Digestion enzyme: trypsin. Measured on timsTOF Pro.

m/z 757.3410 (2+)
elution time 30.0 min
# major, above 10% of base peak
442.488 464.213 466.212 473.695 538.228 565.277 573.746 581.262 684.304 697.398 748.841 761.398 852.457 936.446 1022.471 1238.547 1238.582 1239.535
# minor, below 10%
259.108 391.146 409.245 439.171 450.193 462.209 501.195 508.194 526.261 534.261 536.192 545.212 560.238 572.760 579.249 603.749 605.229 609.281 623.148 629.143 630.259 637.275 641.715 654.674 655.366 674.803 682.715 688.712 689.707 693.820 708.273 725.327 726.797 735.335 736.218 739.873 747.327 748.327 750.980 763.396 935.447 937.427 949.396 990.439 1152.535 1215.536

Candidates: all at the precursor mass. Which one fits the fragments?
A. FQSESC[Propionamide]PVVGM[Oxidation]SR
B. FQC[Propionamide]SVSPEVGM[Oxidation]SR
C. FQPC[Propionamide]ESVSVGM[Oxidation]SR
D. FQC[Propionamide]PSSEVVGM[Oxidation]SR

Pick A, FQSESC[Propionamide]PVVGM[Oxidation]SR.

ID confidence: near certain
Peak labels: 761.398 -> y7 | 466.212 -> y4 | 1238.547 -> y11 | 565.277 -> y5 | 1022.471 -> y9 | 748.841 -> p-NH3^2 | 697.398 -> y7-CH4SO | 935.447 -> y8 | 748.327 -> p-H2O^2 | 579.249 -> b5 | 259.108 -> b2-NH3 | 949.396 -> b8 | 674.803 -> y12-H2O^2